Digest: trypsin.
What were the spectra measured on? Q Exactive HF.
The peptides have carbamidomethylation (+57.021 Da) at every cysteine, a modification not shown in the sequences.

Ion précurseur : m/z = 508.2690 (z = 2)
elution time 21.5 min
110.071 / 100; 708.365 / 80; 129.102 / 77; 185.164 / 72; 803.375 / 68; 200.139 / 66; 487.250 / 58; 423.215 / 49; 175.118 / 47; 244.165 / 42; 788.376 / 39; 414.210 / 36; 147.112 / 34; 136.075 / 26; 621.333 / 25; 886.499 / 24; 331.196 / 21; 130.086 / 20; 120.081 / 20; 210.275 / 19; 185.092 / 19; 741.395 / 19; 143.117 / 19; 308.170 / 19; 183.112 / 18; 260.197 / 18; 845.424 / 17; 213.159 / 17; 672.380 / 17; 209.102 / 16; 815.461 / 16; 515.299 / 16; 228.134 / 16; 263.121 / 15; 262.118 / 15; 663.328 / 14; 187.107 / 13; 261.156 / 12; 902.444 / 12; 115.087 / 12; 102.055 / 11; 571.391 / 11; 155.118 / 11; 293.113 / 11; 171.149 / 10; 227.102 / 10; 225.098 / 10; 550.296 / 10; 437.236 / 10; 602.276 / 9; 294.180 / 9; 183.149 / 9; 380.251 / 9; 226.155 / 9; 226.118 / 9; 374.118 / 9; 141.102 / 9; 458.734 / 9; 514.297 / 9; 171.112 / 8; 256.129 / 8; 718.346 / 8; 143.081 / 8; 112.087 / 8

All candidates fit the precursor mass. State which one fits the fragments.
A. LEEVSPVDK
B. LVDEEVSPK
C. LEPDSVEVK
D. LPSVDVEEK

(B)
The matched b and y ions number 2 for A, 6 for B, 2 for C and 2 for D.

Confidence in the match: very strong, 98%
Assigned peaks: 147.11 is y1 | 244.17 is y2 | 331.20 is y3 | 803.38 is y7 | 902.44 is y8 | 213.16 is b2 | 129.10 is y1-H2O | 130.09 is y1-NH3 | 226.16 is y2-H2O | 185.16 is a2 | 102.06 is imm. E